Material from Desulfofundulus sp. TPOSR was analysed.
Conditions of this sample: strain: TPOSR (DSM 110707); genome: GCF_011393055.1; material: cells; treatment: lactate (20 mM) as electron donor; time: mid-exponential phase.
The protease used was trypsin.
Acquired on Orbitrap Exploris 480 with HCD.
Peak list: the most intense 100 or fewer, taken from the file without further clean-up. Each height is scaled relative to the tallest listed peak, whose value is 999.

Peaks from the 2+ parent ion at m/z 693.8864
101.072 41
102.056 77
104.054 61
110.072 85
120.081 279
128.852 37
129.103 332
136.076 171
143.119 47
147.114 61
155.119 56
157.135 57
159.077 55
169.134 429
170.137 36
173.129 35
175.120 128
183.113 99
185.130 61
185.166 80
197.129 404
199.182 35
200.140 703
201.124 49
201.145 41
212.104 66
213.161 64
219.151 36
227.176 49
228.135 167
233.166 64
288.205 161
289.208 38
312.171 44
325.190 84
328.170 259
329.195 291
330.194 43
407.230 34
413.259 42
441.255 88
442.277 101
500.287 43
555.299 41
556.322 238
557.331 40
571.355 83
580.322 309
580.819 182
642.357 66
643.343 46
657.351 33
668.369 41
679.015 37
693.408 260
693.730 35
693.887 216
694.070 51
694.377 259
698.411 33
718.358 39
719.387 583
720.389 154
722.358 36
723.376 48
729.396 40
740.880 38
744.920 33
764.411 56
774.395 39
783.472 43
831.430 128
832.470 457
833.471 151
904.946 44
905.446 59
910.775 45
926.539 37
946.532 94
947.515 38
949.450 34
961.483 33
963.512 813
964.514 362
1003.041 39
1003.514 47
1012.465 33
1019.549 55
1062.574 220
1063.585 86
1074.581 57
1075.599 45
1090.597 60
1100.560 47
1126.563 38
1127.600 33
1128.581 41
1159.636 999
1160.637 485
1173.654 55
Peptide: NLPVMLYNIPGR (0.99)
Chemical formula: C63H103N17O16S
Monoisotopic mass: 1385.7489 Da
Peptide ends: one end was not made by the enzyme
Order not fixed by the main ion series: N1-L2, P10-G11
Peak identities: 175.120 [y1] | 329.195 [y3] | 442.277 [y4] | 556.322 [y5] | 719.387 [y6] | 832.470 [y7] | 963.512 [y8] | 1062.574 [y9] | 1159.636 [y10] | 580.322 [y10²⁺] | 228.135 [b2] | 325.190 [b3] | 555.299 [b5] | 312.171 [y3-NH3] | 407.230 [b4-NH3] | 200.140 [a2] | 693.887 [precursor²⁺] | 169.134 [PV-CO internal] | 197.129 [PV internal] | 328.170 [PVM internal] | 441.255 [LPVM internal] | 718.358 [PVMLYN internal] | 104.054 [M immonium] | 136.076 [Y immonium] | 170.137 [PV-CO internal 13C] | 201.145 [a2 13C] | 557.331 [y5 13C] | 580.819 [y10²⁺ 13C] | 720.389 [y6 13C] | 833.471 [y7 13C] | 964.514 [y8 13C] | 1063.585 [y9 13C] | 1160.637 [y10 13C]